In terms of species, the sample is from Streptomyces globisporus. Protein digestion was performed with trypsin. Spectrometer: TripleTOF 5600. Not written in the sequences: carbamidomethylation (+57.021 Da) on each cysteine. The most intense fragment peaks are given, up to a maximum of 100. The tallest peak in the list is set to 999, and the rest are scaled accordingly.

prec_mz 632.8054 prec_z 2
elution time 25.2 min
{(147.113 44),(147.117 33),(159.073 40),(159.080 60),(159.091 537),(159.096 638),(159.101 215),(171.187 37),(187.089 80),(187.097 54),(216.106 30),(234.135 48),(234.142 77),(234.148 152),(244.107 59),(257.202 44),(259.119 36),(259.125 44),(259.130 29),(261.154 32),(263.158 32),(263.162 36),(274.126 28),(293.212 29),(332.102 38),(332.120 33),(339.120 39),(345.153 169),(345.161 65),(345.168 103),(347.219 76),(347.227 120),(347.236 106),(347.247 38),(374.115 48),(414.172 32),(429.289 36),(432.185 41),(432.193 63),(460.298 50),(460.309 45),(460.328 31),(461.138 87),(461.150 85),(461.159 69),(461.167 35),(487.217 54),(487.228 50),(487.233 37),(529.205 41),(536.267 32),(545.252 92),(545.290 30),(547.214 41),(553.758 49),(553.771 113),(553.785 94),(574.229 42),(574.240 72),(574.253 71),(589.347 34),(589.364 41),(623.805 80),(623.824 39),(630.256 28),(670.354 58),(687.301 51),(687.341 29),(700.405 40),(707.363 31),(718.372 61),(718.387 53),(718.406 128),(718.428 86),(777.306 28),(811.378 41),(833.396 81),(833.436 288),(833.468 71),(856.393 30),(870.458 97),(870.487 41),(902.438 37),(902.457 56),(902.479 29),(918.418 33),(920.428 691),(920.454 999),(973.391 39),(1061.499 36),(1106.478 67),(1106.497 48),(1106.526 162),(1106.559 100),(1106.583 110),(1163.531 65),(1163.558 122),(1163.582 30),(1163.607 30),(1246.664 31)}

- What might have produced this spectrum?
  {"TGWSDEEILSK": "near certain"}

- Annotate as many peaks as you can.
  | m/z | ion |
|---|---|
| 147.113 | y1 |
| 234.142 | y2 |
| 347.227 | y3 |
| 460.309 | y4 |
| 589.364 | y5 |
| 718.406 | y6 |
| 833.436 | y7 |
| 920.454 | y8 |
| 1106.526 | y9 |
| 553.771 | y9²⁺ |
| 1163.558 | y10 |
| 345.153 | b3 |
| 432.185 | b4 |
| 547.214 | b5 |
| 902.438 | y8-H2O |
| 545.252 | y9-NH3²⁺ |
| 414.172 | b4-H2O |
| 529.205 | b5-H2O |
| 623.805 | precursor-H2O²⁺ |
| 461.150 | int. SDEE |
| 159.091 | immonium W |

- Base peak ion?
  What appears at m/z 920.454 is y8, namely the last 8 residues (SDEEILSK), charge 1+.

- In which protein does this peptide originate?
  Carbohydrate kinase family protein (D3105_15470, A0A423UZA5), residues 206 to 216; it is shared, with other genes numbering 2.